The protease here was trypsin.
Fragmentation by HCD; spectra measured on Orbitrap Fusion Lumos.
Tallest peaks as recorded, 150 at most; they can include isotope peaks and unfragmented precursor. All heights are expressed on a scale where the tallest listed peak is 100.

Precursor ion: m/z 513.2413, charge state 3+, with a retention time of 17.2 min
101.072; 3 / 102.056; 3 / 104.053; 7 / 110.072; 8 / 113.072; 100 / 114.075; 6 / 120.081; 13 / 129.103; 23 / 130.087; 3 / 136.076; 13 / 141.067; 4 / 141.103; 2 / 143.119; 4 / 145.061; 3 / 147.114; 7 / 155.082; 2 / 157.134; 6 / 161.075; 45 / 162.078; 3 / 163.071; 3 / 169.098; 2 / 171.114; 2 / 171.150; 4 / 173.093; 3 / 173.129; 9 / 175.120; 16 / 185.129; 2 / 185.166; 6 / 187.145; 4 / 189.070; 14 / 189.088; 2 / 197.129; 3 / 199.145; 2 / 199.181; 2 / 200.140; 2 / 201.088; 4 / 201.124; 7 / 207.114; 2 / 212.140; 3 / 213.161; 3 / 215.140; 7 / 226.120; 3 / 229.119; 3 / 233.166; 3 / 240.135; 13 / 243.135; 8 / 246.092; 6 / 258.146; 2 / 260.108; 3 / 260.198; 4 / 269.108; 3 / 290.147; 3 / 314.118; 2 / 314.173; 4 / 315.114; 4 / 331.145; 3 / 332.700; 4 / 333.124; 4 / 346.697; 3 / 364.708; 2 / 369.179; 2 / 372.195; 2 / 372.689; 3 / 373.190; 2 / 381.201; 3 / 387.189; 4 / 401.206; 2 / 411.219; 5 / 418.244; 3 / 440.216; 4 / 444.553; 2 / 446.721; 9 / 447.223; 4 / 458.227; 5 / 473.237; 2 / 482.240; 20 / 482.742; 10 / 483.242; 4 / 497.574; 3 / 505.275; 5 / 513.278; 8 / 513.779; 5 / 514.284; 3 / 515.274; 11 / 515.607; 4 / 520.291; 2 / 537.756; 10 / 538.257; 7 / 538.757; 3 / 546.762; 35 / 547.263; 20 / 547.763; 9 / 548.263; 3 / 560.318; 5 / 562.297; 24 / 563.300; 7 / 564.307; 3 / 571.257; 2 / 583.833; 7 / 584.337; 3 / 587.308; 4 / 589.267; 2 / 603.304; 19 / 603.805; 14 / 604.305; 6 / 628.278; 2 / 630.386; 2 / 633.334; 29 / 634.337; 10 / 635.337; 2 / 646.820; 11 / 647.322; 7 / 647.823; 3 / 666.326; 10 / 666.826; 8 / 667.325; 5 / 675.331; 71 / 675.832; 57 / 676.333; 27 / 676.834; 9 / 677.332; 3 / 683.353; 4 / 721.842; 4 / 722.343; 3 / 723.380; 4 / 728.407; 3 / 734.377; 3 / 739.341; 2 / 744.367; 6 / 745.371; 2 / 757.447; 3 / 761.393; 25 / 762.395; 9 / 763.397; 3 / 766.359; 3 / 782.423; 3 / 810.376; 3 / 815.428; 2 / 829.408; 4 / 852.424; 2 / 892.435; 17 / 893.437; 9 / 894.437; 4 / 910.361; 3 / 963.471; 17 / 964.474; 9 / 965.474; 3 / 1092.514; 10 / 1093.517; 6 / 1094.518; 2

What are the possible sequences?
GMGSIEAMQAGSKDR (high)

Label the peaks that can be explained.
675.33 = y13^2+; 675.83 = y13^2+ isotope; 161.08 = a2; 546.76 = y10^2+; 633.33 = y6; 676.33 = y13^2+ 2nd isotope; 761.39 = y7; 562.30 = y5; 547.26 = y10^2+ isotope; 482.24 = y9^2+; 603.30 = y11^2+; 963.47 = y9; 892.44 = y8; 175.12 = y1; 189.07 = b2; 603.81 = y11^2+ isotope; 240.14 = internal GSI-18; 646.82 = y12^2+; 537.76 = y10-18^2+; 482.74 = y9^2+ isotope; 634.34 = y6 isotope; 1092.51 = y10; 666.33 = y13-18^2+; 964.47 = y9 isotope; 173.13 = internal SI-28; 446.72 = y8^2+; 547.76 = y10^2+ 2nd isotope; 676.83 = y13^2+ 3rd isotope; 762.40 = y7 isotope; 893.44 = y8 isotope; 243.14 = internal IE; 666.83 = y13-18^2+ isotope; 647.32 = y12^2+ isotope; 538.26 = y10-18^2+ isotope; 104.05 = immonium M; 201.12 = internal SI; 215.14 = internal IE-28; 563.30 = y5 isotope; 604.31 = y11^2+ 2nd isotope; 246.09 = b3; 744.37 = y7-17; 1093.52 = y10 isotope; 667.33 = y13-18^2+ 2nd isotope; 505.28 = y4; 314.17 = internal IEA; 387.19 = internal GSIE; 447.22 = y8^2+ isotope; 315.11 = b4-18; 483.24 = y9^2+ 2nd isotope; 333.12 = b4; 894.44 = y8 2nd isotope; 201.09 = internal EA; 101.07 = immonium Q; 260.11 = internal MQ; 548.26 = y10^2+ 3rd isotope; 965.47 = y9 2nd isotope; 162.08 = a2 isotope; 381.20 = y7^2+; 647.82 = y12^2+ 2nd isotope; 290.15 = y2; 372.69 = y7-17^2+; 102.06 = immonium E; 538.76 = y10-18^2+ 2nd isotope; 564.31 = y5 2nd isotope; 763.40 = y7 2nd isotope; 331.15 = internal AMQ; 145.06 = internal GS; 173.09 = internal EA-28; 418.24 = y3; 372.20 = y7-18^2+; 258.15 = internal GSI; 473.24 = y9-18^2+; 1094.52 = y10 2nd isotope; 635.34 = y6 2nd isotope; 628.28 = b7-18; 373.19 = y7-17^2+ isotope; 401.21 = internal SIEA; 745.37 = y7-17 isotope

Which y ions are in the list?
y1, y2, y3, y4, y5, y6, y7, y8, y9, y10, y11, y12 and y13.

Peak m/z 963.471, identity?
The ion observed at m/z 963.471 is y9. It represents the last 9 residues (AMQAGSKDR), charge 1+.

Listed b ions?
b2, b3 and b4.